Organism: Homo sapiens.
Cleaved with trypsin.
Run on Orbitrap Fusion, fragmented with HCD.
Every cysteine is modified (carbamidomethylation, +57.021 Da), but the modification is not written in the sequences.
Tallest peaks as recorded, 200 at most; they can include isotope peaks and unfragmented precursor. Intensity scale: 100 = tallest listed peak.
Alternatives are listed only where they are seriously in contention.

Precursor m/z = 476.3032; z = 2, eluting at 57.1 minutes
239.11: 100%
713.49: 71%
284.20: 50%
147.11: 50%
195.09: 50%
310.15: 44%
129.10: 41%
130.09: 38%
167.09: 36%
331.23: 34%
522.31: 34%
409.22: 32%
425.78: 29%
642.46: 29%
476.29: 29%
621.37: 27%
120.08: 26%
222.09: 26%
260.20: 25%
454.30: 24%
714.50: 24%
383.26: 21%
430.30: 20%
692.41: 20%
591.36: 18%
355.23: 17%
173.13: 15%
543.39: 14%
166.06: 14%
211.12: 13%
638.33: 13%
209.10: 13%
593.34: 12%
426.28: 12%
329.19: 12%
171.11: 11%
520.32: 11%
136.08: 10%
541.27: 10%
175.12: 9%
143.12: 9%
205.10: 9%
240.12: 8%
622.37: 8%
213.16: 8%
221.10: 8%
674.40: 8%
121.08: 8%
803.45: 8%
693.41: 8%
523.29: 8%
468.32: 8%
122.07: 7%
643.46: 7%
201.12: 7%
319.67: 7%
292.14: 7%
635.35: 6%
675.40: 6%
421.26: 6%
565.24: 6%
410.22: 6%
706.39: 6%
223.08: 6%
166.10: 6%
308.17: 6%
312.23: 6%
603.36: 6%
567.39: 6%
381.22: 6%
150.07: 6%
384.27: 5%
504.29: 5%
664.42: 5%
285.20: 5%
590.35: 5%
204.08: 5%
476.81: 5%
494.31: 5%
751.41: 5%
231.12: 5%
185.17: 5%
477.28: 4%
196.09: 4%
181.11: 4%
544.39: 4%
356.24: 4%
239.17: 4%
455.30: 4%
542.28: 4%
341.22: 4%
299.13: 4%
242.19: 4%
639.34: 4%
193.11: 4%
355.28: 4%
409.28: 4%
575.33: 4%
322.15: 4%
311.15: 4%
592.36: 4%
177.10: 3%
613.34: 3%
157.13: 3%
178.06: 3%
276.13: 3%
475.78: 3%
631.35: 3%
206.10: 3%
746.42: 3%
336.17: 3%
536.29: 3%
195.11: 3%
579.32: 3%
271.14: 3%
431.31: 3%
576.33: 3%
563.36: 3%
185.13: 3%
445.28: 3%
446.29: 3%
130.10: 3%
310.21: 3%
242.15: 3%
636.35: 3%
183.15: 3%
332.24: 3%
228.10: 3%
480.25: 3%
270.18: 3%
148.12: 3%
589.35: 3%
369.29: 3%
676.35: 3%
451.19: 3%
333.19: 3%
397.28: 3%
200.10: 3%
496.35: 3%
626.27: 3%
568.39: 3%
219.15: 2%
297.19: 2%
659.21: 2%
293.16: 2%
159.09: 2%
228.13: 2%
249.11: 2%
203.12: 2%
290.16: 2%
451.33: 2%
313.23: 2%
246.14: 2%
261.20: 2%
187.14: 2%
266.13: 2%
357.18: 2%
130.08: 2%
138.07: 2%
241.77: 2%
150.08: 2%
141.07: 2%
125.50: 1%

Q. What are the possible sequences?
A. THAVLVALK
Estimated probability: 99%

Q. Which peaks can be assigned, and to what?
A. 147.11 is y1, 260.20 is y2, 331.23 is y3, 430.30 is y4, 543.39 is y5, 642.46 is y6, 713.49 is y7, 425.78 is y8^2+, 239.11 is b2, 310.15 is b3, 409.22 is b4, 522.31 is b5, 621.37 is b6, 692.41 is b7, 129.10 is y1-H2O, 130.09 is y1-NH3, 242.19 is y2-H2O, 221.10 is b2-H2O, 292.14 is b3-H2O, 504.29 is b5-H2O, 603.36 is b6-H2O, 674.40 is b7-H2O, 211.12 is a2, 381.22 is a4, 494.31 is a5, 664.42 is a7, 143.12 is int(AV-CO), 157.13 is int(AL-CO), 171.11 is int(AV), 181.11 is int(HA-CO), 185.13 is int(AL), 185.17 is int(VL-CO), 209.10 is int(HA), 213.16 is int(VL), 284.20 is int(AVL), 308.17 is int(HAV), 312.23 is int(VLV), 383.26 is int(AVLV), 397.28 is int(LVAL), 421.26 is int(HAVL), 130.10 is y1-H2O iso1, 148.12 is y1 iso1, 240.12 is b2 iso1, 261.20 is y2 iso1, 285.20 is int(AVL) iso1, 311.15 is b3 iso1, 313.23 is int(VLV) iso1, 332.24 is y3 iso1, 384.27 is int(AVLV) iso1, 410.22 is b4 iso1, 426.28 is y8^2+ iso1, 431.31 is y4 iso1, 544.39 is y5 iso1, 622.37 is b6 iso1, 643.46 is y6 iso1, 675.40 is b7-H2O iso1, 693.41 is b7 iso1, 714.50 is y7 iso1

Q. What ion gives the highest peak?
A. That's b2 at m/z 239.11, in other words the first 2 residues (TH), charge 1+.

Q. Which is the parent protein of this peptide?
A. Proteasome subunit alpha type-1 (PSMA1, P25786), residues 42 to 50.